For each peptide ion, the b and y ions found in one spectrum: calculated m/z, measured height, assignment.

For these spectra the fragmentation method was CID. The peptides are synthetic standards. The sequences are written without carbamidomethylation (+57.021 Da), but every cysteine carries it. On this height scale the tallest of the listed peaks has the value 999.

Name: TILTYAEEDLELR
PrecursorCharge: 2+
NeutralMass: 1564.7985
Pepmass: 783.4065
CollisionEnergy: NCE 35
peak_list:
  - [288.203, 160, "y2"]
  - [328.223, 110, "b3"]
  - [417.246, 250, "y3"]
  - [429.271, 110, "b4"]
  - [530.330, 150, "y4"]
  - [569.275, 70, "y9++"]
  - [592.334, 90, "b5"]
  - [619.799, 20, "y10++"]
  - [645.357, 420, "y5"]
  - [663.371, 90, "b6"]
  - [676.341, 529, "y11++"]
  - [732.883, 10, "y12++"]
  - [774.399, 929, "y6"]
  - [903.442, 619, "y7"]
  - [921.456, 90, "b8"]
  - [974.479, 999, "y8"]
  - [1036.483, 110, "b9"]
  - [1137.542, 529, "y9"]
  - [1149.567, 120, "b10"]
  - [1238.590, 509, "y10"]
  - [1278.610, 110, "b11"]
  - [1351.674, 380, "y11"]
  - [1391.694, 80, "b12"]

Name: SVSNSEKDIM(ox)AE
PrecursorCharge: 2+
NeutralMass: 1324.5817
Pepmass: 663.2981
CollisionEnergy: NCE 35
peak_list:
  - [219.098, 250, "y2"]
  - [274.140, 12, "b3"]
  - [366.133, 287, "y3"]
  - [366.680, 62, "b7++"]
  - [388.183, 37, "b4"]
  - [424.193, 12, "b8++"]
  - [426.194, 12, "y7++"]
  - [469.710, 37, "y8++"]
  - [475.215, 87, "b5"]
  - [479.217, 100, "y4"]
  - [480.735, 50, "b9++"]
  - [526.732, 50, "y9++"]
  - [554.253, 437, "b10++"]
  - [570.248, 537, "y10++"]
  - [589.772, 999, "b11++"]
  - [594.244, 87, "y5"]
  - [604.257, 150, "b6"]
  - [619.782, 250, "y11++"]
  - [722.339, 200, "y6"]
  - [732.352, 112, "b7"]
  - [847.379, 225, "b8"]
  - [851.382, 212, "y7"]
  - [938.414, 237, "y8"]
  - [960.463, 624, "b9"]
  - [1052.456, 100, "y9"]
  - [1107.499, 899, "b10"]
  - [1139.489, 300, "y10"]
  - [1178.536, 62, "b11"]

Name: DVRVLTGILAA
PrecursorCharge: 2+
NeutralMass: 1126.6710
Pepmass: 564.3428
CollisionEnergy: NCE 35
peak_list:
  - [274.176, 60, "y3"]
  - [371.204, 20, "b3"]
  - [427.758, 30, "b8++"]
  - [444.282, 10, "y5"]
  - [470.272, 50, "b4"]
  - [484.300, 330, "b9++"]
  - [519.819, 999, "b10++"]
  - [545.329, 40, "y6"]
  - [583.356, 40, "b5"]
  - [684.404, 30, "b6"]
  - [757.482, 20, "y8"]
  - [854.509, 210, "b8"]
  - [967.594, 120, "b9"]

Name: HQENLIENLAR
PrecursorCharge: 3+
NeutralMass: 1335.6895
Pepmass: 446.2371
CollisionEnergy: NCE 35
peak_list:
  - [175.119, 40, "y1"]
  - [237.145, 20, "y4++"]
  - [246.156, 180, "y2"]
  - [255.109, 10, "b4++"]
  - [301.666, 110, "y5++"]
  - [311.651, 160, "b5++"]
  - [358.208, 180, "y6++"]
  - [359.240, 100, "y3"]
  - [368.193, 999, "b6++"]
  - [395.167, 20, "b3"]
  - [414.751, 40, "y7++"]
  - [432.714, 210, "b7++"]
  - [471.772, 10, "y8++"]
  - [473.283, 170, "y4"]
  - [489.736, 50, "b8++"]
  - [509.210, 110, "b4"]
  - [546.278, 180, "b9++"]
  - [581.796, 50, "b10++"]
  - [602.326, 939, "y5"]
  - [622.294, 689, "b5"]
  - [715.410, 90, "y6"]
  - [735.378, 110, "b6"]
  - [864.421, 20, "b7"]
  - [978.464, 20, "b8"]

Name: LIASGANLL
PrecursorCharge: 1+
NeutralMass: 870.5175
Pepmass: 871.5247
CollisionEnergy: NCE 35
peak_list:
  - [385.245, 30, "b4"]
  - [442.266, 10, "b5"]
  - [487.287, 30, "y5"]
  - [513.303, 160, "b6"]
  - [574.320, 460, "y6"]
  - [627.346, 180, "b7"]
  - [645.357, 410, "y7"]
  - [740.430, 999, "b8"]
  - [758.441, 50, "y8"]

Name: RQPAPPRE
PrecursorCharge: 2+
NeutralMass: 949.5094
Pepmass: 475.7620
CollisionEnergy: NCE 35
peak_list:
  - [227.132, 59, "b4++"]
  - [249.637, 59, "y4++"]
  - [275.658, 59, "b5++"]
  - [285.167, 294, "b2"]
  - [324.185, 59, "b6++"]
  - [333.682, 176, "y6++"]
  - [397.711, 59, "y7++"]
  - [401.214, 29, "y3"]
  - [402.235, 764, "b7++"]
  - [453.257, 881, "b4"]
  - [498.267, 147, "y4"]
  - [550.310, 118, "b5"]
  - [569.304, 59, "y5"]
  - [647.362, 59, "b6"]
  - [666.357, 999, "y6"]
  - [794.416, 470, "y7"]

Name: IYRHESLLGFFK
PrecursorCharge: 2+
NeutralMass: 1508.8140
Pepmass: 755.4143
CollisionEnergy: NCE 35
peak_list:
  - [277.155, 50, "b2"]
  - [294.181, 270, "y2"]
  - [393.698, 30, "b6++"]
  - [406.239, 10, "y7++"]
  - [433.256, 180, "b3"]
  - [441.250, 160, "y3"]
  - [450.240, 110, "b7++"]
  - [470.761, 20, "y8++"]
  - [498.271, 470, "y4"]
  - [506.782, 100, "b8++"]
  - [535.293, 420, "b9++"]
  - [539.290, 30, "y9++"]
  - [570.315, 150, "b4"]
  - [608.827, 999, "b10++"]
  - [611.355, 270, "y5"]
  - [617.341, 130, "y10++"]
  - [682.362, 569, "b11++"]
  - [699.357, 480, "b5"]
  - [724.439, 130, "y6"]
  - [786.389, 90, "b6"]
  - [811.471, 350, "y7"]
  - [899.473, 340, "b7"]
  - [940.514, 90, "y8"]
  - [1012.557, 639, "b8"]
  - [1069.579, 330, "b9"]
  - [1077.573, 280, "y9"]
  - [1216.647, 649, "b10"]
  - [1233.674, 30, "y10"]
  - [1363.716, 210, "b11"]

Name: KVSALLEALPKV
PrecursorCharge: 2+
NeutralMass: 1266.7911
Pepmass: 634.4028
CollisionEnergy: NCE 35
peak_list:
  - [228.171, 20, "b2"]
  - [246.181, 50, "y2"]
  - [343.234, 430, "y3"]
  - [385.245, 10, "y7++"]
  - [386.240, 20, "b4"]
  - [456.318, 80, "y4"]
  - [499.324, 90, "b5"]
  - [511.816, 10, "b10++"]
  - [527.355, 130, "y5"]
  - [575.863, 150, "b11++"]
  - [612.408, 200, "b6"]
  - [656.398, 100, "y6"]
  - [741.451, 130, "b7"]
  - [769.482, 180, "y7"]
  - [812.488, 140, "b8"]
  - [882.566, 100, "y8"]
  - [925.572, 999, "b9"]
  - [953.603, 60, "y9"]
  - [1022.624, 60, "b10"]
  - [1040.635, 480, "y10"]
  - [1139.703, 260, "y11"]
  - [1150.719, 10, "b11"]

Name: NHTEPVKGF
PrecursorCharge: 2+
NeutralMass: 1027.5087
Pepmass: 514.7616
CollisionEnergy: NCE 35
peak_list:
  - [166.086, 60, "y1"]
  - [223.108, 300, "y2"]
  - [252.109, 969, "b2"]
  - [274.166, 20, "y5++"]
  - [351.203, 430, "y3"]
  - [353.157, 150, "b3"]
  - [403.711, 30, "b7++"]
  - [432.222, 300, "b8++"]
  - [450.271, 20, "y4"]
  - [457.740, 350, "y8++"]
  - [482.199, 450, "b4"]
  - [547.324, 579, "y5"]
  - [579.252, 30, "b5"]
  - [676.366, 290, "y6"]
  - [678.321, 999, "b6"]
  - [777.414, 989, "y7"]
  - [806.416, 310, "b7"]
  - [863.437, 20, "b8"]